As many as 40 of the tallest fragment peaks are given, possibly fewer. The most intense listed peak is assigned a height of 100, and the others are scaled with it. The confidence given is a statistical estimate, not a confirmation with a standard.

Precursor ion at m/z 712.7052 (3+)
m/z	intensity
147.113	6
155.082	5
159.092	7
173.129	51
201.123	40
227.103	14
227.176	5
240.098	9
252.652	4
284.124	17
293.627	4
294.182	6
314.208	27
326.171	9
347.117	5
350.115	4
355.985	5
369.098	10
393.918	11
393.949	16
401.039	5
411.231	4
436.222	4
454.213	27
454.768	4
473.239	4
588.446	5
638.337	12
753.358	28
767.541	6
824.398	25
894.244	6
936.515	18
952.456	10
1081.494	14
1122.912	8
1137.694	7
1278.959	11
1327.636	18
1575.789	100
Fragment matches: y1 147.113, y2 294.182, y3 454.213, y5 638.337, y6 753.358, y7 824.398, y8 952.456, y9 1081.494, y11 1327.636, b2 201.123, b3 314.208, a2 173.129, internal-GP 155.082, internal-PE 227.103, internal-IL 227.176, internal-GPE 284.124, internal-PEV 326.171, internal-PEVF 473.239
Top candidate: SILLGPEVFVEQADALC(cam)FK
Probability correct: 0.99
Formula: C98H154N22O29S | Monoisotopic mass: 2135.0973 Da | Mass error: -1.6 ppm | Intensity explained: 55% | Backbone bonds with an ion: 11 of 18 | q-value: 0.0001 | Organism: Schistosoma mansoni | Precursor neutral mass: 2135.094 Da | Order not shown by the fragments: S1-I2, L4-V8, F9-V10, A15-L16

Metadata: Origin (species): Schistosoma mansoni. Experimental condition: material: esophageal fragment; time: adult, 45 days after mouse infection. The sample was digested using trypsin.